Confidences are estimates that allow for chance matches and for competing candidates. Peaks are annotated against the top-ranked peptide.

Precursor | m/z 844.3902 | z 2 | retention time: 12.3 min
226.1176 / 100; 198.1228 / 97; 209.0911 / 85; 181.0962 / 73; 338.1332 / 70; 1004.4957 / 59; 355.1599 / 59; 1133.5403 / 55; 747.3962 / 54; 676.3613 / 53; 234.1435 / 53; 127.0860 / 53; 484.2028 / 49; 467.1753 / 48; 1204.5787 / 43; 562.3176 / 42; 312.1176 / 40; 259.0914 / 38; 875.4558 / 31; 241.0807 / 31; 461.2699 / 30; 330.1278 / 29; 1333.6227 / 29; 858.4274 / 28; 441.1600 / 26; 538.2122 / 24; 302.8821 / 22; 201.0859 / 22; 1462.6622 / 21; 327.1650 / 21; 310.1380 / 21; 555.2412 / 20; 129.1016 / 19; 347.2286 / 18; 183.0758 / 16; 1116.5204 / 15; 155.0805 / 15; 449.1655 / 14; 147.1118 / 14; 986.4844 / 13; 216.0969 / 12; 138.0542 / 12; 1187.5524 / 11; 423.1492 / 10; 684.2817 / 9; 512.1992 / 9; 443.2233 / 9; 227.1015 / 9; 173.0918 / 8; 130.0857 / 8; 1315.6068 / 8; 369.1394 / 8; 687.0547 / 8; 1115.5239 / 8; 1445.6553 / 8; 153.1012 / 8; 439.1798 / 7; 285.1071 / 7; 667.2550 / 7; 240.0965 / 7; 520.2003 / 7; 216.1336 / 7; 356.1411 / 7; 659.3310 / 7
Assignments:
mz,ion
147.11,y1+
234.14,y2+
347.23,y3+
461.27,y4+
562.32,y5+
676.36,y6+
747.40,y7+
875.46,y8+
1004.50,y9+
1133.54,y10+
1204.58,y11+
1333.62,y12+
1462.66,y13+
155.08,b1+
226.12,b2+
355.16,b3+
484.20,b4+
555.24,b5+
684.28,b6+
129.10,y1-H2O+
130.09,y1-NH3+
216.13,y2-H2O+
659.33,y6-NH3+
858.43,y8-NH3+
986.48,y9-H2O+
1115.52,y10-H2O+
1116.52,y10-NH3+
1187.55,y11-NH3+
1315.61,y12-H2O+
209.09,b2-NH3+
338.13,b3-NH3+
467.18,b4-NH3+
538.21,b5-NH3+
667.26,b6-NH3+
127.09,a1+
198.12,a2+
327.17,a3+
173.09,internal-AE-CO
183.08,internal-AE-H2O
201.09,internal-AE
216.10,internal-NT
241.08,internal-EE-H2O
259.09,internal-EE
312.12,internal-AEE-H2O
330.13,internal-AEE
443.22,internal-NTNL
Assignment: [Delta:H(2)C(2)]-QAEEAEEQANTNLSK
Reliability: 0.65
Lower-ranked matches: another sequence or form [0.35]

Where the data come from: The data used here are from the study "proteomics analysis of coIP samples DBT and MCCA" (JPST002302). The sample analysed here came from Mus musculus. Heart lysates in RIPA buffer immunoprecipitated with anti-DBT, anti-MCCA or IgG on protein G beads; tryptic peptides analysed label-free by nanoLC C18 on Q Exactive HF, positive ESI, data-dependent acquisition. Digestion was done with trypsin. Fragmentation by HCD.